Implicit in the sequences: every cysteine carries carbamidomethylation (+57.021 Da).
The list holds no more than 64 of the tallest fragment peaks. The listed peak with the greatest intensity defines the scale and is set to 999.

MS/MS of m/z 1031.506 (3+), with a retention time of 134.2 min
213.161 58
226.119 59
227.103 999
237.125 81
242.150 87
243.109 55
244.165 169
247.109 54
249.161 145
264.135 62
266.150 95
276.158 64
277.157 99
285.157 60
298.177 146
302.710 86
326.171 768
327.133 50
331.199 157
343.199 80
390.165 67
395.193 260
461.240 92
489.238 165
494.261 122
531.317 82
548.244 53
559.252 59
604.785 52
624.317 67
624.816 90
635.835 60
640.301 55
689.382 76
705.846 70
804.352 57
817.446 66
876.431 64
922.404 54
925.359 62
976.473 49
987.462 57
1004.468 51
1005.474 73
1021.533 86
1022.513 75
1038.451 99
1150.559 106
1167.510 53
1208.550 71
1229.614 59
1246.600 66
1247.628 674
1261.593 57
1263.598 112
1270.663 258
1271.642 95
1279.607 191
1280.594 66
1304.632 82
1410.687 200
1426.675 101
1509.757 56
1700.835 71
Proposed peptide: SQHEENEALLGAISEDVPAQENTQLIEK (90%)
Molecular formula: C130H210N36O51 | Calculated mass: 3091.4946 Da | Intensity explained: 14% | Bond coverage: 7 of 27 | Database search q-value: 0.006 | Organism: Caenorhabditis elegans
Ions assigned: 276.158 is y2, 604.785 is b11++, 635.835 is y11++, 640.301 is b12++, 925.359 is b8, 987.462 is b19-NH3++, 1038.451 is b9, 1208.550 is b11, 1261.593 is b12-H2O, 1270.663 is y11, 1279.607 is b12, 1700.835 is y15

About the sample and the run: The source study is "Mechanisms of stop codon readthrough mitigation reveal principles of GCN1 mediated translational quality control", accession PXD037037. Species listed for the study: Caenorhabditis elegans and Homo sapiens. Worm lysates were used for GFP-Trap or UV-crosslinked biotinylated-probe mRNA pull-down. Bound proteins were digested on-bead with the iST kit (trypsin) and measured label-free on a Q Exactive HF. Digestion was done with trypsin. Instrument: Q Exactive HF, HCD.